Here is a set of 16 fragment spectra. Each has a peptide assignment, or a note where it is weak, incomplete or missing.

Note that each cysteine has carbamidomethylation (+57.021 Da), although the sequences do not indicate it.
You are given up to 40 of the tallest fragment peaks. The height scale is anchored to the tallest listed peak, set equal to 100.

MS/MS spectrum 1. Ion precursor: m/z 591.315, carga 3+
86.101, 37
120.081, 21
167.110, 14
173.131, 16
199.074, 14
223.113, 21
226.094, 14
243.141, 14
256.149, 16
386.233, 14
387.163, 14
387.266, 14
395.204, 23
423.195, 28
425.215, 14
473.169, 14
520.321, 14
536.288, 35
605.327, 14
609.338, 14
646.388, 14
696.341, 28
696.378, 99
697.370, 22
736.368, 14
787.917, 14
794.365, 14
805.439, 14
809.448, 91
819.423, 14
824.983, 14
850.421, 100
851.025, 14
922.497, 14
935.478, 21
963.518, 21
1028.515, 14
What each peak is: 850.421 -> b8 | 809.448 -> y7 | 536.288 -> b5 | 609.338 -> y5 | 736.368 -> b7
Suggested sequence: GLDHIAENILSYLDAK
Confidence in the match: 90%
Chemical formula: C79H126N20O26
Organism: Homo sapiens

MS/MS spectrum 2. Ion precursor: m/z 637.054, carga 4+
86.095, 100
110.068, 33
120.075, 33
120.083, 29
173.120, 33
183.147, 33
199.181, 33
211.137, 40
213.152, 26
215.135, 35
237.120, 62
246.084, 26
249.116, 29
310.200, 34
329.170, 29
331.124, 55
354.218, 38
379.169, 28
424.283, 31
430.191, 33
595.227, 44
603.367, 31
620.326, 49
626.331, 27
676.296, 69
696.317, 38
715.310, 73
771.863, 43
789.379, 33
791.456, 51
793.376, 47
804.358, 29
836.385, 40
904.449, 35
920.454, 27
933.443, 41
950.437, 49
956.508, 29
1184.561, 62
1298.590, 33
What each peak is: 86.095 -> L/I immonium | 715.310 -> y12(2+) | 676.296 -> b6-H2O | 237.120 -> a2 | 1184.561 -> y10 | 331.124 -> internal-NTD | 950.437 -> y8 | 620.326 -> y5 | 595.227 -> b5 | 771.863 -> y13(2+) | 836.385 -> y7 | 904.449 -> b8 | 430.191 -> internal-NTDV | 1298.590 -> y11 | 120.083 -> F immonium
Suggested sequence: TYNTDVPLVLMNSFNTDEDTKK
Confidence in the match: 90%
Chemical formula: C110H173N27O40S
Organism: Homo sapiens

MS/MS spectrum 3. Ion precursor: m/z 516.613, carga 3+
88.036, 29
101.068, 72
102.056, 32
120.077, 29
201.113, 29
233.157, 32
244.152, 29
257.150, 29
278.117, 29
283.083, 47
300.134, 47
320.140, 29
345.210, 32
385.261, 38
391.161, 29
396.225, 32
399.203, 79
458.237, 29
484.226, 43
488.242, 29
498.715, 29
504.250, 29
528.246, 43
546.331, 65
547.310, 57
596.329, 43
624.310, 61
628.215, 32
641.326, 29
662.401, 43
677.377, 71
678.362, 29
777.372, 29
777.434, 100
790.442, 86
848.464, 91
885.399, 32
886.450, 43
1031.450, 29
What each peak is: 777.434 -> y7 | 848.464 -> y8 | 662.401 -> y6 | 886.450 -> b9 | 488.242 -> b5
Suggested sequence: SDLTAVLADFGLAVR
Confidence in the match: 90%
Chemical formula: C69H114N18O22
Organism: Homo sapiens

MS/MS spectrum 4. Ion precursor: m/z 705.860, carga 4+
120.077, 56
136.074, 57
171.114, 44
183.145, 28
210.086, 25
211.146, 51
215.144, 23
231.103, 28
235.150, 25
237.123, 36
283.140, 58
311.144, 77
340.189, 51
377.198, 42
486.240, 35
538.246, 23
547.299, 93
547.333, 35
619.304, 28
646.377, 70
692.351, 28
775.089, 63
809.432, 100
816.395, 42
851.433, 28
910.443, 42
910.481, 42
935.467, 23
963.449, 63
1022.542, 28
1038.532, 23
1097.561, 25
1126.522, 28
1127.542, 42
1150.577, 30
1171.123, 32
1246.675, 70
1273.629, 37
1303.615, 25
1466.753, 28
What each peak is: 809.432 -> y7 | 547.299 -> y5 | 646.377 -> y6 | 136.074 -> Y immonium | 120.077 -> F immonium | 171.114 -> b2 | 377.198 -> y3 | 910.481 -> y8 | 1150.577 -> y10-NH3 | 1038.532 -> y9
Suggested sequence: GLFYFDNSFRPVPLEQTYVGITEK
Confidence in the match: 90%
Chemical formula: C133H194N30O38
Organism: Homo sapiens

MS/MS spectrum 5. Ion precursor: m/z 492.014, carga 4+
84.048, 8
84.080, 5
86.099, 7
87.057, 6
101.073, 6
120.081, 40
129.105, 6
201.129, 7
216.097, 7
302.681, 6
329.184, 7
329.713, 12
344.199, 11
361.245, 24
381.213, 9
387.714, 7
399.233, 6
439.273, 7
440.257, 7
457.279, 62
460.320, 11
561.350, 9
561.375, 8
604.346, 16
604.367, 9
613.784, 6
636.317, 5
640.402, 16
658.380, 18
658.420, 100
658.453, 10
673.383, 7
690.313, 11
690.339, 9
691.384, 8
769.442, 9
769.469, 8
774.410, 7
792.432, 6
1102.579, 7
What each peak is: 658.420 -> y6 | 457.279 -> b4 | 120.081 -> F immonium | 361.245 -> y3 | 640.402 -> y6-H2O | 604.346 -> b5 | 329.713 -> y6(2+) | 460.320 -> y4 | 344.199 -> b3 | 561.350 -> y5 | 769.442 -> y7-NH3 | 691.384 -> b6 | 329.184 -> internal-SQI | 439.273 -> b4-H2O | 673.383 -> b6-H2O | 86.099 -> L/I immonium | 1102.579 -> y10 | 440.257 -> b4-NH3 | 774.410 -> b7-H2O | 387.714 -> b7-H2O(2+) | 129.105 -> y1-H2O | 302.681 -> b5(2+) | 792.432 -> b7 | 87.057 -> N immonium | 101.073 -> Q immonium | 84.080 -> K-NH3 immonium
Suggested sequence: KSQIFSTASDNQPTVTIK
Confidence in the match: 99%
Chemical formula: C85H141N23O30
Organism: Homo sapiens

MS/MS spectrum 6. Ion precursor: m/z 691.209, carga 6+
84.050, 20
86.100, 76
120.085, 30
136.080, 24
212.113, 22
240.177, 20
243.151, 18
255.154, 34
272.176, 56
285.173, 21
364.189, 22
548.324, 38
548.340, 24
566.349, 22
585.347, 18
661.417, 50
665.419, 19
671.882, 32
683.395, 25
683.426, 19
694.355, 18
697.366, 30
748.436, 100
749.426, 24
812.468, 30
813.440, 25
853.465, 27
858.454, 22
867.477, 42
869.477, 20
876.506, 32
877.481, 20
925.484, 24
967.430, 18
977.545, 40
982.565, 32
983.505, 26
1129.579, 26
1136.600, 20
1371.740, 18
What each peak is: 748.436 -> y6 | 86.100 -> L/I immonium | 272.176 -> y2 | 661.417 -> y5 | 977.545 -> y8 | 548.324 -> y4 | 876.506 -> y7 | 982.565 -> b10 | 812.468 -> b8 | 136.080 -> Y immonium | 364.189 -> internal-SIY | 683.426 -> b7
Suggested sequence: TGKPLSVELGPGIMGAIFDGIQRPLSDISSQTQSIYIPR
Confidence in the match: 60%
Lower-ranked matches: other, 40%

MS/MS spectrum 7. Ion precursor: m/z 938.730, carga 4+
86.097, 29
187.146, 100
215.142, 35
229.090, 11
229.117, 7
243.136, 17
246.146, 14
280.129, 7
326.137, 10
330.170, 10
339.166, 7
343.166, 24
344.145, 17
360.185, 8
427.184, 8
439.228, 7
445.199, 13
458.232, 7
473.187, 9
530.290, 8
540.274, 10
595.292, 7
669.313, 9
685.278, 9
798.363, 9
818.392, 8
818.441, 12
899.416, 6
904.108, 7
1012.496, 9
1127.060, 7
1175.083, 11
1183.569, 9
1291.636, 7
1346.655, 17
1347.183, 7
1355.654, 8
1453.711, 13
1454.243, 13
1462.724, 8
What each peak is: 187.146 -> a2 | 215.142 -> b2 | 86.097 -> L/I immonium | 343.166 -> y3-NH3 | 243.136 -> internal-LE | 246.146 -> y2 | 445.199 -> b4 | 1453.711 -> b26-H2O(2+) | 1175.083 -> b21-NH3(2+) | 330.170 -> b3 | 540.274 -> b5-H2O | 669.313 -> b6-H2O | 1012.496 -> b9-H2O | 1183.569 -> b21(2+) | 798.363 -> b7-H2O | 427.184 -> b4-H2O | 1462.724 -> b26(2+) | 458.232 -> internal-AKEE | 899.416 -> b8-H2O
Suggested sequence: TIDDLEETLASAKEENVEIHQTLDQTLLELNNL
Confidence in the match: 60%
Lower-ranked matches: other, 40%

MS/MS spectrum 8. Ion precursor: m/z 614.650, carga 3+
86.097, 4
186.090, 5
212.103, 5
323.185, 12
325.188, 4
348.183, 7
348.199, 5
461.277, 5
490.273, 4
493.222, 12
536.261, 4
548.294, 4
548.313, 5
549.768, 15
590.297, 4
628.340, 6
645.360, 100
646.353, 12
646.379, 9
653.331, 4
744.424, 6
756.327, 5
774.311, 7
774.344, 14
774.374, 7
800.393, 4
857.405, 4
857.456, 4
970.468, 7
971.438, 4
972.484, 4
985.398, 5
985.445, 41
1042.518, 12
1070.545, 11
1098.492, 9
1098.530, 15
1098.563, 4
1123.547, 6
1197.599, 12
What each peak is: 645.360 -> y6 | 985.445 -> b10 | 1098.530 -> b11 | 549.768 -> b11(2+) | 774.344 -> b8 | 323.185 -> y6(2+) | 1197.599 -> b12 | 493.222 -> b10(2+) | 628.340 -> y6-NH3 | 548.313 -> y5 | 212.103 -> internal-PN | 461.277 -> y4 | 756.327 -> b8-H2O | 590.297 -> b12-H2O(2+) | 857.456 -> y16(2+) | 325.188 -> internal-PNL | 86.097 -> L/I immonium
Suggested sequence: GASGTREDPNLVPSISNK
Confidence in the match: 90%
Chemical formula: C76H128N24O29
Organism: Homo sapiens

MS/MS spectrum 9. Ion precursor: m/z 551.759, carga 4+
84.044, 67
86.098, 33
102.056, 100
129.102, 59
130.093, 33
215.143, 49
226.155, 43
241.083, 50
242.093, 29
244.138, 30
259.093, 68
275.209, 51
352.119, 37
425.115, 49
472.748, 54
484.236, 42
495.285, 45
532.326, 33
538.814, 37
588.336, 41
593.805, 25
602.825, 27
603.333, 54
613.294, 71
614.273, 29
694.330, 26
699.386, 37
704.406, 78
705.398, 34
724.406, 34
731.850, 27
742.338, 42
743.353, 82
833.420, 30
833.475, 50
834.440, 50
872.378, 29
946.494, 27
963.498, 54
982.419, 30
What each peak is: 102.056 -> E immonium | 704.406 -> y6 | 613.294 -> b5 | 84.044 -> E-H2O immonium | 129.102 -> y1-H2O | 275.209 -> y2 | 226.155 -> b2 | 484.236 -> b4 | 742.338 -> b6 | 86.098 -> L/I immonium | 833.420 -> y7 | 982.419 -> b8-H2O | 731.850 -> y12(2+) | 593.805 -> y10-H2O(2+)
Suggested sequence: KPEEEEEEELEETAQEKK
Confidence in the match: 90%
Chemical formula: C91H146N22O41
Organism: Homo sapiens

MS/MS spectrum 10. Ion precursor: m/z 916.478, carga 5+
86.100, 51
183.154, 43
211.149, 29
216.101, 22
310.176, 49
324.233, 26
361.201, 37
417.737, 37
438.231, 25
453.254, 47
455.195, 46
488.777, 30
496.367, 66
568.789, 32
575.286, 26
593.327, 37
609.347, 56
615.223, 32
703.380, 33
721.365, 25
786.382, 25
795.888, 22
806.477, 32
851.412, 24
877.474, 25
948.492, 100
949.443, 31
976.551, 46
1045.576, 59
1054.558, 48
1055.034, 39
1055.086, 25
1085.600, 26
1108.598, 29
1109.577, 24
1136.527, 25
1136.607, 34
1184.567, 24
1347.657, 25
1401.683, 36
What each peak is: 948.492 -> y7 | 86.100 -> L/I immonium | 310.176 -> y2 | 1054.558 -> y17(2+) | 453.254 -> b8(2+) | 455.195 -> internal-PNQD | 976.551 -> b9 | 417.737 -> b7(2+) | 593.327 -> b5 | 361.201 -> b6(2+) | 703.380 -> y17(3+) | 568.789 -> b10(2+) | 488.777 -> b9(2+) | 324.233 -> internal-LIP | 438.231 -> y3 | 721.365 -> b6 | 1347.657 -> b12 | 795.888 -> b14(2+)
Suggested sequence: ERGHLQIAACPNQDPLQGTTGLIPLLGIDVWEHAYYLQYK
Confidence in the match: 90%
Chemical formula: C208H317N55O60S
Organism: Homo sapiens

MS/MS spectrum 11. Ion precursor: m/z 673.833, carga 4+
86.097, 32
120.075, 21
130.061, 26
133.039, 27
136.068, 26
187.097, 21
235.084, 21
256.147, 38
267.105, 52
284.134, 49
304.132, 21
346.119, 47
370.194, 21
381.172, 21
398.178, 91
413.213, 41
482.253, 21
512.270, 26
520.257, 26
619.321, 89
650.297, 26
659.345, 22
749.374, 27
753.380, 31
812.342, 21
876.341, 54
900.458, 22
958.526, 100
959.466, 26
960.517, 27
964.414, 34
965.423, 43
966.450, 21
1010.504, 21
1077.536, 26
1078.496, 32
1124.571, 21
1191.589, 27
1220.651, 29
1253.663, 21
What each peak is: 958.526 -> y8 | 619.321 -> b6 | 267.105 -> b2 | 346.119 -> internal-CGQ | 964.414 -> b9 | 86.097 -> L/I immonium | 520.257 -> b5 | 1077.536 -> b10 | 187.097 -> y3-NH3(2+) | 381.172 -> b7-H2O(2+)
Suggested sequence: HEPVGVCGQIIPWNFPLVMQGWK
Confidence in the match: 90%
Chemical formula: C126H186N32O30S2
Organism: Homo sapiens

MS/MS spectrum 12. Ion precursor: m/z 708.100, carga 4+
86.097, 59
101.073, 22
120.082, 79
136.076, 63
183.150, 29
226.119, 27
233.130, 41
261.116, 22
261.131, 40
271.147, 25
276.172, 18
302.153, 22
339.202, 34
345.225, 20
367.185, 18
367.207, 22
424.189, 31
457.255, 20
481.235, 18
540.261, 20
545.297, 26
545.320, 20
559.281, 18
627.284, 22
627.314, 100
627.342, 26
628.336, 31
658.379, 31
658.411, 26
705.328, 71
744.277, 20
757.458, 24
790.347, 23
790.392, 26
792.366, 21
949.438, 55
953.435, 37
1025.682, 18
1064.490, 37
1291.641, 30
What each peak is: 627.314 -> y5 | 120.082 -> F immonium | 136.076 -> Y immonium | 86.097 -> L/I immonium | 953.435 -> y7 | 1064.490 -> y8-NH3 | 339.202 -> internal-PLQ | 424.189 -> internal-YYP | 1291.641 -> y10 | 790.392 -> y6 | 792.366 -> b7-NH3 | 481.235 -> b5-H2O
Suggested sequence: VGNVEYFGLGNSPGFPLQYYPYYGK
Confidence in the match: 60%
Lower-ranked matches: other, 40%

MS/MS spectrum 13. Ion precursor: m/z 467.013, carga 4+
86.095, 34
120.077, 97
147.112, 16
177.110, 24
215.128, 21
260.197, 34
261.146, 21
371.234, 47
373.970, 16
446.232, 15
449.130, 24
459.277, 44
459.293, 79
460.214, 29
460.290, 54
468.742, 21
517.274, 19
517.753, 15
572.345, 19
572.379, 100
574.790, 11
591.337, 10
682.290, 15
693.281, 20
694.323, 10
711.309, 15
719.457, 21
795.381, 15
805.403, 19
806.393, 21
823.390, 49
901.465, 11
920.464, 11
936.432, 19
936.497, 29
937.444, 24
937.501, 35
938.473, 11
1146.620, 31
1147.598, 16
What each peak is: 572.379 -> y5 | 459.293 -> y4 | 823.390 -> b7 | 371.234 -> y3-NH3 | 86.095 -> L/I immonium | 260.197 -> y2 | 1146.620 -> b10 | 936.497 -> b8 | 468.742 -> b8(2+) | 719.457 -> y6 | 693.281 -> b6-NH3 | 517.274 -> b9(2+) | 147.112 -> y1
Suggested sequence: DNTIEHLLPLFLAQLK
Confidence in the match: 99%
Chemical formula: C87H141N21O24
Organism: Homo sapiens

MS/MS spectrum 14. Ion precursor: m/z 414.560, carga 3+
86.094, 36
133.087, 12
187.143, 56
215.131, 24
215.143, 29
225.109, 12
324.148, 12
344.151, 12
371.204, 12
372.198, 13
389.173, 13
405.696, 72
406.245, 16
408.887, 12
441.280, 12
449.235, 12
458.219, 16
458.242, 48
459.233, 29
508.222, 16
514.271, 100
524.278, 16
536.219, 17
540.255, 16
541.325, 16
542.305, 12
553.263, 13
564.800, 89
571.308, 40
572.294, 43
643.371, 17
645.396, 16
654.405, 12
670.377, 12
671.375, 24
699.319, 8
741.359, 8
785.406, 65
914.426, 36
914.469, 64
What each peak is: 514.271 -> y9(2+) | 564.800 -> y10(2+) | 785.406 -> y7 | 914.469 -> y8 | 187.143 -> a2 | 458.242 -> y4 | 572.294 -> b5 | 86.094 -> L/I immonium | 215.143 -> b2 | 670.377 -> y6 | 371.204 -> y3 | 408.887 -> precursor-NH3(3+)
Suggested sequence: ITLEDVISHSK
Confidence in the match: 99%
Chemical formula: C54H92N14O19
Organism: Homo sapiens

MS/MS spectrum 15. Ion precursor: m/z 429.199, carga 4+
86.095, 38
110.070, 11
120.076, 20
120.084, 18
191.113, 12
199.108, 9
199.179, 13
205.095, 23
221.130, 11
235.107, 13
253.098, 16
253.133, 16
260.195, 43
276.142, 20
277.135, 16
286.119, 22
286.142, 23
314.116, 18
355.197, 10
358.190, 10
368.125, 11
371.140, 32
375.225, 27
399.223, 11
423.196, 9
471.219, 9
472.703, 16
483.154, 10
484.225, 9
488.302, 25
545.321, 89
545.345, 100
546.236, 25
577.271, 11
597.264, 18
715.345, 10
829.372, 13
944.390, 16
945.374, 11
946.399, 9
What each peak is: 546.236 -> y9(2+) | 205.095 -> b2 | 120.084 -> F immonium | 944.390 -> y8 | 472.703 -> y8(2+) | 829.372 -> y7 | 110.070 -> H immonium | 423.196 -> b4
Suggested sequence: GFAFVTFDDHDTVDK
Confidence in the match: 90%
Chemical formula: C78H108N18O26
Organism: Homo sapiens

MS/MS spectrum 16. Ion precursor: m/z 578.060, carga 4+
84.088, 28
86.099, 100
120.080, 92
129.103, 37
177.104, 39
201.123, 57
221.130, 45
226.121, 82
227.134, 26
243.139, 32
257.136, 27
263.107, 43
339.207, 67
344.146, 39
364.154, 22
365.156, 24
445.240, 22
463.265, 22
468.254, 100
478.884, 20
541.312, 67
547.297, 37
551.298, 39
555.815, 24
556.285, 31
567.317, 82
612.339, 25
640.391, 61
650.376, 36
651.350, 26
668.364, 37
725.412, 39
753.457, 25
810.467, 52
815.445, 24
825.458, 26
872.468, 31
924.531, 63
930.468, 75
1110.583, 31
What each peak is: 86.099 -> L/I immonium | 120.080 -> F immonium | 541.312 -> y5 | 924.531 -> y9 | 201.123 -> y2-NH3 | 344.146 -> internal-DID | 129.103 -> a2 | 668.364 -> internal-PQIEVT | 1110.583 -> y11 | 612.339 -> y12(2+) | 753.457 -> y7
Suggested sequence: GVPQIEVTFDIDANGIVHVSAK
Confidence in the match: 60%
Lower-ranked matches: other, 40%

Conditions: Sample source (organism): Homo sapiens. The digestion used trypsin. Mass spectrometer used: TripleTOF 5600.